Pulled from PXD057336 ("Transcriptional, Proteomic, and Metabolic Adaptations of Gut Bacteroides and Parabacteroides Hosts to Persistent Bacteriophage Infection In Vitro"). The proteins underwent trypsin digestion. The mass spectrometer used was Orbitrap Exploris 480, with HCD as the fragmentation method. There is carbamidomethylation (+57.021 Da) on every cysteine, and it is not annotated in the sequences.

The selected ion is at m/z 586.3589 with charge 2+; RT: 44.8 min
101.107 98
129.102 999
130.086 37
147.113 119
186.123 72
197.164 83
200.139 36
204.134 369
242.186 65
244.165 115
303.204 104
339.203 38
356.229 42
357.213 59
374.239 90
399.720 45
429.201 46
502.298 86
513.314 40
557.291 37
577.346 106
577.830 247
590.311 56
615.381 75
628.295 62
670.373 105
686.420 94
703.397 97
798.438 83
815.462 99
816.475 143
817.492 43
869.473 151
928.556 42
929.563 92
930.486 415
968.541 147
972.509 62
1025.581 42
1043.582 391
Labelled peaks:
| m/z | ion |
|---|---|
| 101.107 | a1 |
| 129.102 | y1-18 |
| 130.086 | y1-17 |
| 147.113 | y1 |
| 244.165 | y2 |
| 339.203 | b3-17 |
| 356.229 | b3 |
| 577.346 | precursor-18^2 |
| 590.311 | y6 |
| 703.397 | y7 |
| 816.475 | y8 |
| 929.563 | y9 |
Top hit: KNILLSTGTPK [90%]
Modifications: none | Calculated monoisotopic mass: 1170.6972 Da | Matched intensity: 38% | Residues whose order the peaks leave open: K1-N2, S6-T9
Likely interfering peptide: KLDEAIQAVGK (2+, m/z 586.34): y2 204.134, b2 242.186, y3 303.204, b3 357.213, y4 374.239, y5 502.298, b5 557.291, y6 615.381, b6 670.373, y7 686.420, b7 798.438, y8 815.462, b8 869.473, y9 930.486, b9 968.541